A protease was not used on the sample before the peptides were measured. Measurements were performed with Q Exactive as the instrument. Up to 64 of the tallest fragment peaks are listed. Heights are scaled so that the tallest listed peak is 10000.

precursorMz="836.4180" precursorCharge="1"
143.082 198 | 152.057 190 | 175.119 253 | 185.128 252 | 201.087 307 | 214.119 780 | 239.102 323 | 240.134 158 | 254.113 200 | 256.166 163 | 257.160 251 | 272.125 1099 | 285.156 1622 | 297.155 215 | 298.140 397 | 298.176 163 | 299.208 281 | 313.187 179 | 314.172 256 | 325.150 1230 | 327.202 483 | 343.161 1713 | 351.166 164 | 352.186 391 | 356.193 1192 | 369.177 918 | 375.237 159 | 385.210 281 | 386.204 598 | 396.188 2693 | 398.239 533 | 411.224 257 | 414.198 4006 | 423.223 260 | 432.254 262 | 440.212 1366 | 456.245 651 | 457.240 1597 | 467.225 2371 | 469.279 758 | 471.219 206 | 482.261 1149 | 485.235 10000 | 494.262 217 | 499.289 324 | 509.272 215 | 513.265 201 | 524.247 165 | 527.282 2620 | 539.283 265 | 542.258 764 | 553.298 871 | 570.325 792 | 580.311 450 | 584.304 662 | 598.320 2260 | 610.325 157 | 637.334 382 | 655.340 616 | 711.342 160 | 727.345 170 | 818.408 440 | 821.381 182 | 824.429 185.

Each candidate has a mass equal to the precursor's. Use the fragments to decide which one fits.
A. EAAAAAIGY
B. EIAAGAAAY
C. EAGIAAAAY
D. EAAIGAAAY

A
Counting the matched b and y ions gives 11 for A, 5 for B, 4 for C and 6 for D.

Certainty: high
Ion assignments: 143.082 int AA | 185.128 int AI | 201.087 b2 | 214.119 int AAA | 239.102 y2 | 256.166 int AAI | 272.125 b3 | 285.156 int AAAA | 313.187 int AAIG | 325.150 b4-H2O | 327.202 int AAAI | 343.161 b4 | 352.186 y3 | 386.204 a5 | 396.188 b5-H2O | 414.198 b5 | 423.223 y4 | 457.240 a6 | 467.225 b6-H2O | 485.235 b6 | 494.262 y5 | 570.325 a7 | 580.311 b7-H2O | 598.320 b7 | 637.334 b8-H2O | 655.340 b8 | 818.408 parent-H2O